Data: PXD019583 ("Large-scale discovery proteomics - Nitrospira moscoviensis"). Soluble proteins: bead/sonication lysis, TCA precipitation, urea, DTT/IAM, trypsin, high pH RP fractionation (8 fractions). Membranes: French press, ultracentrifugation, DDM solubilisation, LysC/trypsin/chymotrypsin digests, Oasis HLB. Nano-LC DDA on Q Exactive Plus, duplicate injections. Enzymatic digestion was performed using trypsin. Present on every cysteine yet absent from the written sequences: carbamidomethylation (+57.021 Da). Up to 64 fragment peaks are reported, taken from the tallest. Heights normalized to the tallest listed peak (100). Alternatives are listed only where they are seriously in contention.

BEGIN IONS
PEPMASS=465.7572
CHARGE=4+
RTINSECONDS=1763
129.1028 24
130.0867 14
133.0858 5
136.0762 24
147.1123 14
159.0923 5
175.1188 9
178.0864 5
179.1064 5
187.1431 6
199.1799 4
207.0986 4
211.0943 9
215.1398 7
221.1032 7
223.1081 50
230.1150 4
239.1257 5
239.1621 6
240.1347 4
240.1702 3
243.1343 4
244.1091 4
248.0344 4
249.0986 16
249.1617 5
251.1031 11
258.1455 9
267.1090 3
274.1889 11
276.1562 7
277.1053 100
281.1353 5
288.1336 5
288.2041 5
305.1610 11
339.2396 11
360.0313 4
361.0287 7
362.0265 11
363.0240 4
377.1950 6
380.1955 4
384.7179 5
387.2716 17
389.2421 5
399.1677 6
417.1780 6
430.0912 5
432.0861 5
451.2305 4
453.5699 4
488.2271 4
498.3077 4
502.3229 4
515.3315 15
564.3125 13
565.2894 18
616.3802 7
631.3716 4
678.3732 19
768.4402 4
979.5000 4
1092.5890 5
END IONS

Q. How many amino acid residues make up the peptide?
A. Residue count: 15.

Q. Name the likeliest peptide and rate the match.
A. [Gln->pyro-Glu]-QHKPYQTLIHELLEK - firm

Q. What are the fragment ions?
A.
ion	m/z
y1	147.1123
y2	276.1562
y3	389.2421
y4	502.3229
y5	631.3716
y6	768.4402
y6(2+)	384.7179
b2	249.0986
b3	377.1950
b8	979.5000
b9	1092.5890
b11(3+)	453.5699
y1-H2O	129.1028
y1-NH3	130.0867
y2-H2O	258.1455
a2	221.1032
int. IHE	380.1955
immonium Y	136.0762